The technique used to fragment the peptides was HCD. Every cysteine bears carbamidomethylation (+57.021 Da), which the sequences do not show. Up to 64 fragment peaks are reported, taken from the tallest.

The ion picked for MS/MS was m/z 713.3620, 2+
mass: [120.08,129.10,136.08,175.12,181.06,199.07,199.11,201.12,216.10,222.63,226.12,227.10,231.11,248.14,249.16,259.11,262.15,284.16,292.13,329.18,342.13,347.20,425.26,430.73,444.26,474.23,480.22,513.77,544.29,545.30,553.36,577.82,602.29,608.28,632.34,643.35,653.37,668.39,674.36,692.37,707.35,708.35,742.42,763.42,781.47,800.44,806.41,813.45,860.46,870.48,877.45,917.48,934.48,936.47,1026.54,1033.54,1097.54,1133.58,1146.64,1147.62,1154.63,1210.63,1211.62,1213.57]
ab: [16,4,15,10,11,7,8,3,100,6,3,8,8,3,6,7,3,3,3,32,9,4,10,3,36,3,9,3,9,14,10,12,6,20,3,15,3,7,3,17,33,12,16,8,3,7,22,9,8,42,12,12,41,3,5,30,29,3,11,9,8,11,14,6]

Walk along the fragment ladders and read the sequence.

Charge 2+ and m/z 713.3620 put the neutral mass of the precursor at 1424.709 Da.

y ladder from the C-terminus, baseline water + proton = 19.018:
y1 175.12: +156.10 = R
y2 262.15: +87.03 = S
y4 480.22: +218.07 = a gap (could be A + M(+15.99), or M + S, in either order)
y5 608.28: +128.06 = Q
y6 707.35: +99.07 = V
y7 806.41: +99.06 = V
y8 877.45: +71.04 = A
y9 934.48: +57.03 = G
y10 1097.54: +163.06 = Y
y11 1210.63: +113.09 = L/I
The whole peptide (MH+) lies 215.09 above the last y ion, matching a gap (could be N + T, or Q + S, in either order)

For the b series, read from the N-terminus and start from a proton (1.007):
b2 216.10: +215.09 = a gap (could be N + T, or Q + S, in either order)
b3 329.18: +113.08 = L/I

Result: [215.09 Da]LYGAVVQ[218.07 Da]SR, incomplete where a mass is shown. I and L are not distinguished.

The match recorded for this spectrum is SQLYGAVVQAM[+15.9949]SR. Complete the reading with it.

The gap of 215.09 is SQ, calculated 215.091.
The gap of 218.07 is AM[+15.9949], calculated 218.073.
Total: 1424.708 Da calculated, 1424.709 Da from the precursor.

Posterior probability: 99%
Assignments: 216.10 b2, 870.48 y9-CH4SO, 934.48 y9, 707.35 y6, 329.18 b3, 1033.54 y10-CH4SO, 1097.54 y10, 806.41 y7, 608.28 y5, 742.42 y7-CH4SO, 643.35 y6-CH4SO, 136.08 imm Y, 877.45 y8, 1210.63 y11, 175.12 y1, 813.45 y8-CH4SO, 544.29 y5-CH4SO, 480.22 y4, 199.07 b2-NH3, 602.29 b6-H2O, 262.15 y2, 474.23 b4-H2O, 292.13 int. YGA